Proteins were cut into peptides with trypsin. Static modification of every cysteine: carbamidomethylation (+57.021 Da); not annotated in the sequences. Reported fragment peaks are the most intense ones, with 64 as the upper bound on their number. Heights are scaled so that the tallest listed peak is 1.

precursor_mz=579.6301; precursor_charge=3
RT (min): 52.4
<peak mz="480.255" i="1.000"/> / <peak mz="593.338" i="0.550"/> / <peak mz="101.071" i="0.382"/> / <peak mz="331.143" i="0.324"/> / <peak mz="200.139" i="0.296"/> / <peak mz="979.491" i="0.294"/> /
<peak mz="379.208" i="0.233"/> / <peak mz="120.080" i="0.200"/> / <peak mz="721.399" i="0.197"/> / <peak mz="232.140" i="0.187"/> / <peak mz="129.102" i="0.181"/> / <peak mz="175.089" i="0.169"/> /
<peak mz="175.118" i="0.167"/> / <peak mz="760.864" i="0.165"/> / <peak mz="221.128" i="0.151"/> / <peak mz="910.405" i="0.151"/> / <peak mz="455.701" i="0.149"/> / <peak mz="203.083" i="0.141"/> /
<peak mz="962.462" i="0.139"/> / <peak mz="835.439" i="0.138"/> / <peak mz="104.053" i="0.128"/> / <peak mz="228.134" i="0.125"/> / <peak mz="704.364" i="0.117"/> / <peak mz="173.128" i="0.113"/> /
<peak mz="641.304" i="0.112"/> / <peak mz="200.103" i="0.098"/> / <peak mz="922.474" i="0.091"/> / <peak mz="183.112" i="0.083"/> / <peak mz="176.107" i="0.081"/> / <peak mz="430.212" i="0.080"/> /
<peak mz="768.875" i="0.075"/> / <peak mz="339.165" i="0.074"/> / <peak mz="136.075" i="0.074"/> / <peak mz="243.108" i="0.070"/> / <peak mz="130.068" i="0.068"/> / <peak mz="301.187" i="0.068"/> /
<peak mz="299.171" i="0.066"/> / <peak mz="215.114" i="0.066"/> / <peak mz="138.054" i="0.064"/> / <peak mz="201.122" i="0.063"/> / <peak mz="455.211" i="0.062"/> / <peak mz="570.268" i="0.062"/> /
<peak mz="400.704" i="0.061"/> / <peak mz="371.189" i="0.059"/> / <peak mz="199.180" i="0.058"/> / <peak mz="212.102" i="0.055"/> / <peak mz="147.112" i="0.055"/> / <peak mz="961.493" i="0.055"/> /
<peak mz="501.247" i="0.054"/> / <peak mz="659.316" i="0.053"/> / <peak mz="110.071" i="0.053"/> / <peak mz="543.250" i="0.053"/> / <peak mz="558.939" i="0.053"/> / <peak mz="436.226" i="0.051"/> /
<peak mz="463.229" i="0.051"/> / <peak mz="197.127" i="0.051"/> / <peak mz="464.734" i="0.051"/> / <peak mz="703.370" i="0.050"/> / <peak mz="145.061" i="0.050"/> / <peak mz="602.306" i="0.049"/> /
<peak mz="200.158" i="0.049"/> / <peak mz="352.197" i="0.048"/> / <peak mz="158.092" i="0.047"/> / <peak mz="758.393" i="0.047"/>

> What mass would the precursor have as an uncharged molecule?
The neutral mass is 1735.868 Da, from (m/z − 1.00728) × 3.

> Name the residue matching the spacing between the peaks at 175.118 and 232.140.
The residue matching the gap of 57.022 is glycine (G), residue mass 57.021.

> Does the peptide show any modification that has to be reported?
No, none to report.

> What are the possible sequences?
MAQVATGVGSNQITFGR (prob. 0.99)

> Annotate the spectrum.
mz,ion
101.071,imm Q
104.053,imm M
120.080,imm F
145.061,internal GS
158.092,y1-NH3
175.089,a2
175.118,y1
200.103,internal AQ
200.139,internal QV-CO
203.083,b2
215.114,y2-NH3
228.134,internal QV
232.140,y2
243.108,internal NQ
299.171,internal AQV
331.143,b3
352.197,y6-H2O 2+
379.208,y3
430.212,b4
463.229,y4-NH3
480.255,y4
501.247,b5
593.338,y5
641.304,b7-H2O
659.316,b7
704.364,y6-NH3
721.399,y6
758.393,b8
835.439,y7
922.474,y8
961.493,y9-H2O
962.462,y9-NH3
979.491,y9

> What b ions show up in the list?
b2, b3, b4, b5, b7 and b8.

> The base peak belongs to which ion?
m/z 480.255 is due to y4, that is, the last 4 residues (TFGR), charge 1+.

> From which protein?
Epsin-2 (Epn2, Q8CHU3, Mus musculus), residues 154 to 170; it is shared, with other genes numbering 1.

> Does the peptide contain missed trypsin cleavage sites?
Missed sites: 0.